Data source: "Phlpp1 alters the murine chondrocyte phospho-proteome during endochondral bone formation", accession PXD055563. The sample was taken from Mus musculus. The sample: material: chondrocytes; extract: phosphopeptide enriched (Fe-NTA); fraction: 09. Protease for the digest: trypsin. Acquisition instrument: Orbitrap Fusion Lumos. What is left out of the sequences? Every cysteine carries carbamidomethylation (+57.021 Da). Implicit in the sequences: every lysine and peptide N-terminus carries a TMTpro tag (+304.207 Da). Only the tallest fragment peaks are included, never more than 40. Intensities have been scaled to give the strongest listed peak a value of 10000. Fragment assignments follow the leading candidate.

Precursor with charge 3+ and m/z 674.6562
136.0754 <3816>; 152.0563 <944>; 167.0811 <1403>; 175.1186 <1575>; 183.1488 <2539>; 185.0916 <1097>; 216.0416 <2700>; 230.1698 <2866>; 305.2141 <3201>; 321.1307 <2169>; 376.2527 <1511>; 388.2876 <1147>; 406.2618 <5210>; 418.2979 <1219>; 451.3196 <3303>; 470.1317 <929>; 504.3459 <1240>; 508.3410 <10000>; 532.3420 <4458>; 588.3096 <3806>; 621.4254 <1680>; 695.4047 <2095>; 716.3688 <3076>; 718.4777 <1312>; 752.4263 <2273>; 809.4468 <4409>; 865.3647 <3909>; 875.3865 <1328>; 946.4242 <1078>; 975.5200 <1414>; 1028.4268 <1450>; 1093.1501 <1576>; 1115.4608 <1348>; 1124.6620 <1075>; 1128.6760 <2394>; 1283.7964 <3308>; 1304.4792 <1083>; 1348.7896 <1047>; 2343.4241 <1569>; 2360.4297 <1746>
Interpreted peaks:
451.32 → y1+
508.34 → y2+
621.43 → y3+
718.48 → y4+
406.26 → b1+
875.39 → b4+
946.42 → b5+
1304.48 → b7+
470.13 → int PY[+79.9663]E
136.08 → Imm-Y
216.04 → Imm-Y(ph)
305.21 → tag ion
Putative IDs:
  TPY[+79.9663]EAY[+79.9663]DPIGK 0.99
Chemical formula: C74[13C]14H136N14[15N]4O31P2
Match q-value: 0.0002
Precursor neutral mass: 2020.947 Da